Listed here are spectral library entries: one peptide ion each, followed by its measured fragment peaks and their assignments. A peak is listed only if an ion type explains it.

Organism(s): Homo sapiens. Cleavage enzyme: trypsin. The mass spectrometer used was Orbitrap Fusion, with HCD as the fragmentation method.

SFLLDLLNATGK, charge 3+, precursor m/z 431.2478
[120.080,13] = imm. F
[129.102,9] = y1-H2O
[147.113,8] = y1
[158.092,8] = int(NA-CO)
[186.087,7] = int(NA)
[186.124,6] = y2-H2O
[199.180,18] = int(LL-CO)
[201.123,14] = int(LD-CO)
[204.134,28] = y2
[207.112,71] = a2
[227.175,8] = int(LL)
[229.118,8] = int(LD)
[235.107,47] = b2
[261.158,10] = int(FL)
[305.181,48] = y3
[342.201,29] = int(LLD)
[348.191,42] = b3
[376.218,28] = y4
[461.274,10] = b4
[472.251,8] = y5-H2O
[473.235,12] = y5-NH3
[489.271,10] = int(FLLD)
[490.261,100] = y5
[558.291,15] = b5-H2O
[576.300,30] = b5
[603.343,16] = y6
[716.424,8] = y7
[831.454,13] = y8
Match confidence: confident

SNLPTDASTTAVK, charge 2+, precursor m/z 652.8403
[129.102,7] = y1-H2O
[147.112,6] = y1
[185.055,5] = b2-NH3
[202.082,70] = b2
[315.166,13] = b3
[385.172,7] = int(PTDA)
[495.758,42] = y10++
[552.300,8] = y11++
[606.345,4] = y6
[677.378,6] = y7
[792.411,7] = y8
[875.449,5] = y9-H2O
[893.458,13] = y9
[972.501,6] = y10-H2O
[990.510,100] = y10
Match confidence: confident

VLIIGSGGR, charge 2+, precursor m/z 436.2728
[143.117,6] = int(IG-CO)
[158.092,3] = y1-NH3
[171.112,3] = int(IG)
[175.119,13] = y1
[185.164,100] = a2
[199.180,23] = int(LI-CO)
[213.159,65] = b2
[227.175,11] = int(LI)
[289.161,3] = y3
[326.243,17] = b3
[376.193,5] = y4
[416.187,5] = y5-NH3
[433.214,82] = y5
[546.298,84] = y6
[659.380,80] = y7
[772.463,9] = y8
Match confidence: confident